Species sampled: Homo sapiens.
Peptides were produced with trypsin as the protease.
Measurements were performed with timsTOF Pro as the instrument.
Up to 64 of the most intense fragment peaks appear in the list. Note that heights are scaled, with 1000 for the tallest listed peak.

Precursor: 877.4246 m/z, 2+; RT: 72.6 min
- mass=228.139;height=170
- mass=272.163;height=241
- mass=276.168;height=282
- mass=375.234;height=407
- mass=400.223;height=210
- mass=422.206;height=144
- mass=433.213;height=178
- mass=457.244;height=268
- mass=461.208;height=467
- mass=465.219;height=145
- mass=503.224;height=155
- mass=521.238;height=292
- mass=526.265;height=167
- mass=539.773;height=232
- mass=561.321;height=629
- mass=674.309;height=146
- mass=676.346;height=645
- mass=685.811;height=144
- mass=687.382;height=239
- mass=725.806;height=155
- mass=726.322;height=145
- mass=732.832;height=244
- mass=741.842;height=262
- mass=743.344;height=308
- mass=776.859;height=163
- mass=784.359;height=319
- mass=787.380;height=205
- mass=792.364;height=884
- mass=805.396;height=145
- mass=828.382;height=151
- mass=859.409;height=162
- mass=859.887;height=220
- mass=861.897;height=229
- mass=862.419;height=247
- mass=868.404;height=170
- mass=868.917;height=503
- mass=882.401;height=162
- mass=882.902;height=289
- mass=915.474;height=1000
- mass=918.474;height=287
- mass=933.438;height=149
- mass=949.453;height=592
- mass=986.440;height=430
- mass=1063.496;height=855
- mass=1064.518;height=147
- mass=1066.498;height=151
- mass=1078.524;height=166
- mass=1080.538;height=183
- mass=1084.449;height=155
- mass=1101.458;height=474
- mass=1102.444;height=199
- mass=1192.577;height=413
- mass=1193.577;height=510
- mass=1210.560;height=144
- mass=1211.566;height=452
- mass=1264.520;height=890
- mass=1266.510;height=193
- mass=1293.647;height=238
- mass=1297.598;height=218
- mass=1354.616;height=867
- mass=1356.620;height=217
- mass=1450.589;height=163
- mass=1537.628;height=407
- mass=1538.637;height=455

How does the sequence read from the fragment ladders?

Precursor m/z = 877.4246, charge = 2+, neutral mass = 1752.835 Da.

y series, reading in from the C-terminus, initial value water plus a proton (19.018):
y2 276.168: +257.150 = a gap that may be E + K, or R + T (this step gives no order)
y3 375.234: +99.066 = V
y4 561.321: +186.087 = W
y5 676.346: +115.025 = D
y6 862.419: +186.073 = W
y7 949.453: +87.034 = S
y8 1063.496: +114.043 = N
y9 1210.560: +147.064 = F
y10 1297.598: +87.038 = S
y11 1354.616: +57.018 = G
End of the y ladder to MH+: 399.23 = an unresolved gap

b ions: N-terminus first, starting mass one proton (1.007):
b 272.163: +271.156 = an unresolved gap
b 400.223: +128.060 = Q
b 457.244: +57.021 = G
b 805.396: +348.152 = an unresolved gap

Combined: (271.156 Da)QGSFNSWDWV(257.150 Da). These steps give only the mass of each gap.

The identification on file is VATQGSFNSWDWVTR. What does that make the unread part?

271.156 = VAT (calculated 271.153)
257.150 = TR (calculated 257.149)
Total: 1752.822 Da calculated, 1752.835 Da from the precursor.

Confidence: almost certain
What each peak is: y2 276.17 | y3 375.23 | y4 561.32 | y5 676.35 | y6 862.42 | y7 949.45 | y8 1063.50 | y9 1210.56 | y10 1297.60 | y11 1354.62 | y12++ 741.84 | y13++ 792.36 | b3 272.16 | b4 400.22 | b5 457.24 | b8 805.40 | y9-H2O 1192.58 | y12-H2O++ 732.83 | b6-H2O 526.27 | b7-NH3 674.31 | b8-H2O 787.38 | p-H2O++ 868.40 | p-NH3++ 868.92 | y9-H2O iso1 1193.58